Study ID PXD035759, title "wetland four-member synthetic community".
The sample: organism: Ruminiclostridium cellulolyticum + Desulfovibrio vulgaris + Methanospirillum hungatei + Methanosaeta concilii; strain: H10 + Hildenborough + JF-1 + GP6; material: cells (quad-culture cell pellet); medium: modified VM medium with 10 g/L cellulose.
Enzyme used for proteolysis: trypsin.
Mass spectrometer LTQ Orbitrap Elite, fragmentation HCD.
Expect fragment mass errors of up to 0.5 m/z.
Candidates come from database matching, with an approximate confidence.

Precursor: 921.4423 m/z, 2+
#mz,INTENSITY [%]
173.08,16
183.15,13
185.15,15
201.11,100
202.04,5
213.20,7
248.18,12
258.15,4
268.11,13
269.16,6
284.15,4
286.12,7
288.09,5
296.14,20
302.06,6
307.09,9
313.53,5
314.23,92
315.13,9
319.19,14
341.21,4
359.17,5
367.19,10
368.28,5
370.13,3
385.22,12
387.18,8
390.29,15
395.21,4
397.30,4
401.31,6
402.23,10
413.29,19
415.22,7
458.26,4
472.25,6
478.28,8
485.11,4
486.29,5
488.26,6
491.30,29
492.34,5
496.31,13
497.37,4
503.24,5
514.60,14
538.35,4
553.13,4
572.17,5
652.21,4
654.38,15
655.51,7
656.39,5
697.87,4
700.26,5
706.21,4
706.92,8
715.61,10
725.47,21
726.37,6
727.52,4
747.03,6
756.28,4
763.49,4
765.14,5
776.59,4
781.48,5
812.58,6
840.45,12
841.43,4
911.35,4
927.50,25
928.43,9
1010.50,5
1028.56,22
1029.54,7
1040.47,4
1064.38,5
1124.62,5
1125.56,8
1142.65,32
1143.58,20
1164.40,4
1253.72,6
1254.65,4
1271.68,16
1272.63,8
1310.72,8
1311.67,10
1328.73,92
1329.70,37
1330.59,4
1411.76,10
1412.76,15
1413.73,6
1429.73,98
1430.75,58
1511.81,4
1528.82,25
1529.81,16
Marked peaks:
y2	248.18
y3	319.19
y4	390.29
y5	491.30
y6	654.38
y7	725.47
y8	840.45
y9	927.50
y10	1028.56
y11	1142.65
y12	1271.68
y13	1328.73
y14	1429.73
y14²⁺	715.61
y15	1528.82
b2	201.11
b3	314.23
b4	413.29
y10-H2O	1010.50
y11-H2O	1124.62
y11-NH3	1125.56
y12-H2O	1253.72
y13-H2O	1310.72
y13-NH3	1311.67
y14-H2O	1411.76
y14-NH3	1412.76
y15-NH3	1511.81
b2-H2O	183.15
b3-H2O	296.14
b4-H2O	395.21
b5-H2O	496.31
a2	173.08
a4	385.22
a5	486.29
y5 13C	492.34
y6 13C	655.51
y7 13C	726.37
y8 13C	841.43
y9 13C	928.43
y10 13C	1029.54
y11 13C	1143.58
y12 13C	1272.63
y13 13C	1329.70
y14-NH3 13C	1413.73
y14 13C	1430.75
y15 13C	1529.81
Possible identities: {"EAIVTGENTSDAYTAATK": "99%"}
PTMs: none
Chemical formula: C77H124N20O32
Theoretical neutral mass: 1840.8691 Da
Share of listed intensity explained: 76%
Backbone bonds with an ion: 15 of 17
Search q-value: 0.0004
Protein match: Small ribosomal subunit protein bS20 (rpsT, B8I3I4)
Position in protein: 37-54
Neutral mass: 1840.870 Da